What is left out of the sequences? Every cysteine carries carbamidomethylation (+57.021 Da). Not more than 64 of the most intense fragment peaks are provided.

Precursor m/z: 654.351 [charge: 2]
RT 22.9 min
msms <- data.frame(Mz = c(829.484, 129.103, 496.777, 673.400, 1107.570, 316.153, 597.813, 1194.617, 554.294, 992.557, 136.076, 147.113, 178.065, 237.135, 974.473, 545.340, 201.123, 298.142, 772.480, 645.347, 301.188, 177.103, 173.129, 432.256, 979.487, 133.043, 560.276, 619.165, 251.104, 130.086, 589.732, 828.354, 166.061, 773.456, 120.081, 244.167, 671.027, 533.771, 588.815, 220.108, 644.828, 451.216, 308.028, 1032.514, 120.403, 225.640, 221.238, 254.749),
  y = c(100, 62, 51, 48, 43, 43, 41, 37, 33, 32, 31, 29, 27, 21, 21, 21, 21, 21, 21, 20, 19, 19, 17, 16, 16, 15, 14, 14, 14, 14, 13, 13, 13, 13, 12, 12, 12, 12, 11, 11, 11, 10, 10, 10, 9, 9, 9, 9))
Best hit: LSDYGVQLREK 99%
PTMs: none | Formula: C57H94N16O19 | Theoretical neutral mass: 1306.6881 Da | Share of listed intensity explained: 66% | Measured neutral mass: 1306.687 Da | Order not fixed by the main ion series: R9-E10
Peak labels:
147.113,y(1)
432.256,y(3)
545.340,y(4)
673.400,y(5)
772.480,y(6)
829.484,y(7)
992.557,y(8)
496.777,y(8)^2
1107.570,y(9)
554.294,y(9)^2
1194.617,y(10)
597.813,y(10)^2
201.123,b(2)
316.153,b(3)
129.103,y(1)-H2O
130.086,y(1)-NH3
588.815,y(10)-H2O^2
298.142,b(3)-H2O
173.129,a(2)
645.347,p-H2O^2
136.076,imm Y

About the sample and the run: enzyme=trypsin. Instrument used: LTQ Orbitrap Elite. Fragmentation used: HCD.